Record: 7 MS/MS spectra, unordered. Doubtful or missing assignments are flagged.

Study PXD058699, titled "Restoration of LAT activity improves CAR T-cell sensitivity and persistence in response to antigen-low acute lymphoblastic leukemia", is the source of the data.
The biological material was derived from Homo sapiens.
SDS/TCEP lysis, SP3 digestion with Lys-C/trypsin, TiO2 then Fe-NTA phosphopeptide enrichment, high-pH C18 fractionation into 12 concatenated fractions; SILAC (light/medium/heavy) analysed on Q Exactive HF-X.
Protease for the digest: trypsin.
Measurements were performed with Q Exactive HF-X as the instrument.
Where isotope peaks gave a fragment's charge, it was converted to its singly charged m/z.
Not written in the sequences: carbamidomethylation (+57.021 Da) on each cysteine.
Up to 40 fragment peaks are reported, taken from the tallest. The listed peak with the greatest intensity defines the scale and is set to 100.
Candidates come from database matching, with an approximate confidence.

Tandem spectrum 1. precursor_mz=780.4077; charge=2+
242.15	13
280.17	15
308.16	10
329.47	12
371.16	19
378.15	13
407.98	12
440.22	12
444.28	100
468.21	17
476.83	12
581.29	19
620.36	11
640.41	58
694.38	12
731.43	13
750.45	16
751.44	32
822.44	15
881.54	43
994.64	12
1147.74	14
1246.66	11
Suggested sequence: SDVS(ph)PIIQPVPSIK
P(correct): 0.85
Competing matches: S(ph)DVSPIIQPVPSIK, 0.05
Positional isomers that this scan does not fully resolve.
Formula: C67H115N16O24P | Mass error: +0.0 ppm | Share of listed intensity explained: 73% | Measured neutral mass: 1558.801 Da
Fragment annotation under the best match:
444.28  y4
640.41  y6
881.54  y8
994.64  y9
750.45  y7-H2O
751.44  y7-NH3
371.16  b4-H3PO4
468.21  b5-H3PO4
581.29  b6-H3PO4
694.38  b7-H3PO4
822.44  b8-H3PO4
731.43  parent-H3PO4++

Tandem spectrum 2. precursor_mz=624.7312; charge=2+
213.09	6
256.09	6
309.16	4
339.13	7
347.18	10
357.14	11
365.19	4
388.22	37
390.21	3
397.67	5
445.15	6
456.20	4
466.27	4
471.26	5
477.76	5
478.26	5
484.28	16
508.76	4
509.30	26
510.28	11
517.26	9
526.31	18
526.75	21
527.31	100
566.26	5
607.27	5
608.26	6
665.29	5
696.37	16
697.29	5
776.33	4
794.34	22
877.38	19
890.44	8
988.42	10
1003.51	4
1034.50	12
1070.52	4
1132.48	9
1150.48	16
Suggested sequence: GSET(ph)PGAT(ph)PGSK
P(correct): 0.80
Competing matches: GS(ph)ETPGAT(ph)PGSK, 0.10
Positional isomers that this scan does not fully resolve.
Measured neutral mass: 1247.448 Da
Fragment annotation under the best match:
388.22  y4
697.29  y7
794.34  y8
397.67  y8++
471.26  y5-H3PO4
696.37  y8-H3PO4
776.33  y8-H2O
877.38  y9-H3PO4
256.09  b3-H2O
357.14  b4-H3PO4

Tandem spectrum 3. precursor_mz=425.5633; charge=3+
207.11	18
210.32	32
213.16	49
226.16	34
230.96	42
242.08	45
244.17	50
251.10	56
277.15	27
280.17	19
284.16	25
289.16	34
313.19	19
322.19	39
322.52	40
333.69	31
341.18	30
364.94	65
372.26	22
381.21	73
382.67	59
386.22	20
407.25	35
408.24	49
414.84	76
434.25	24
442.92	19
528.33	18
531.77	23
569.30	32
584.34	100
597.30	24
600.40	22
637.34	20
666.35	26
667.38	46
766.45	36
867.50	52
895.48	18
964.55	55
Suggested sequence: VIPTVT(ph)PDKPK
P(correct): 0.98
Formula: C55H96N13O19P | Mass error: -0.2 ppm | Share of listed intensity explained: 36% | Measured neutral mass: 1273.668 Da
Fragment annotation:
244.17  y2
372.26  y3
584.34  y5
531.77  y9++
213.16  b2
226.16  y2-H2O
284.16  y5-NH3++
667.38  y6-H3PO4
766.45  y7-H3PO4
867.50  y8-H3PO4
434.25  y8-H3PO4++
964.55  y9-H3PO4
341.18  int. PDK

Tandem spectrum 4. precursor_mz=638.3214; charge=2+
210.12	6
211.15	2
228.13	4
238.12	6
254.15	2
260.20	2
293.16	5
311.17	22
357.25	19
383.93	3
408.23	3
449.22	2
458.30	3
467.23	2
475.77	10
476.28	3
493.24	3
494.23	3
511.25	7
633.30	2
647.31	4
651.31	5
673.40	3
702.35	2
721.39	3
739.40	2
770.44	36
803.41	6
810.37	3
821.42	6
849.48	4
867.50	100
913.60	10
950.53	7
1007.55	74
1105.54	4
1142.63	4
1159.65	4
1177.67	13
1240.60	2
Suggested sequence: GIGT(ph)PPNTTPIK
P(correct): 0.99
Formula: C53H91N14O20P | Mass error: +0.8 ppm | Share of listed intensity explained: 78% | Measured neutral mass: 1274.628 Da
Fragment annotation:
260.20  y2
357.25  y3
458.30  y4
770.44  y7
867.50  y8
1105.54  y10
228.13  b3
849.48  y8-H2O
950.53  y9-H3PO4
475.77  y9-H3PO4++
1007.55  y10-H3PO4
210.12  b3-H2O
311.17  b4-H3PO4
408.23  b5-H3PO4
821.42  b9-H3PO4
211.15  int. PI
511.25  int. PPNTT

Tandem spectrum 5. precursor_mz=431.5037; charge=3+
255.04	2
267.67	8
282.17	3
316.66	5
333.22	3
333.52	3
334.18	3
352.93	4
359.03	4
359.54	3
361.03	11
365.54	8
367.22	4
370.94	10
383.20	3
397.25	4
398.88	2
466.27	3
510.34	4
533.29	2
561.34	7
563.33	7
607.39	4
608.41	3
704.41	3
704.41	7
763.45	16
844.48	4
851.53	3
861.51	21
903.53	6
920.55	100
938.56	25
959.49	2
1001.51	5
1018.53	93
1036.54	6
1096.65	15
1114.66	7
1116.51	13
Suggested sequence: GFT(ph)DS(ph)LDLHK
P(correct): 0.60
Measured neutral mass: 1291.489 Da
Fragment annotation:
397.25  y3

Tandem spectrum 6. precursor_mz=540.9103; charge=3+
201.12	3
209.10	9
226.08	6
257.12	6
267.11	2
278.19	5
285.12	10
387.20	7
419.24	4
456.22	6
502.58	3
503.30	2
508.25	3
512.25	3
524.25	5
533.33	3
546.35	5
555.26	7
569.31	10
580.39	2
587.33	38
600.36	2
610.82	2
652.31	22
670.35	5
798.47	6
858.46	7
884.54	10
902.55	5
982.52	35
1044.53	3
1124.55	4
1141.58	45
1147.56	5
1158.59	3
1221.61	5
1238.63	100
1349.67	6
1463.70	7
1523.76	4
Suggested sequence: S(ph)SQPPADRDPAPFR
P(correct): 0.55
Competing matches: SS(ph)QPPADRDPAPFR, 0.35
Positional isomers that this scan does not fully resolve.
Measured neutral mass: 1619.709 Da
Fragment annotation under the best match:
419.24  y3
587.33  y5
858.46  y7
1044.53  y9
1141.58  y10
1238.63  y11
1124.55  y10-NH3
1221.61  y11-NH3
610.82  y11-H2O++
1349.67  y12-NH3
285.12  b3-H3PO4
508.25  parent-H3PO4+++
555.26  int. PADRD
652.31  int. PPADRD

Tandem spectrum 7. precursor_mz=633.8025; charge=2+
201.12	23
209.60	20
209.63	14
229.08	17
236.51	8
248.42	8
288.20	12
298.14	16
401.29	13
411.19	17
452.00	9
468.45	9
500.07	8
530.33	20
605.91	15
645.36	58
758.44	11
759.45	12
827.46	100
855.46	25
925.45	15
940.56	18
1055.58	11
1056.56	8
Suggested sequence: (ac)-ADIS(ph)LDELIR
P(correct): 0.99
Formula: C51H88N13O22P | Mass error: -0.0 ppm | Share of listed intensity explained: 63% | Measured neutral mass: 1265.590 Da
Fragment annotation:
288.20  y2
401.29  y3
530.33  y4
645.36  y5
758.44  y6
925.45  y7
229.08  b2
827.46  y7-H3PO4
940.56  y8-H3PO4
1055.58  y9-H3PO4
411.19  b4-H3PO4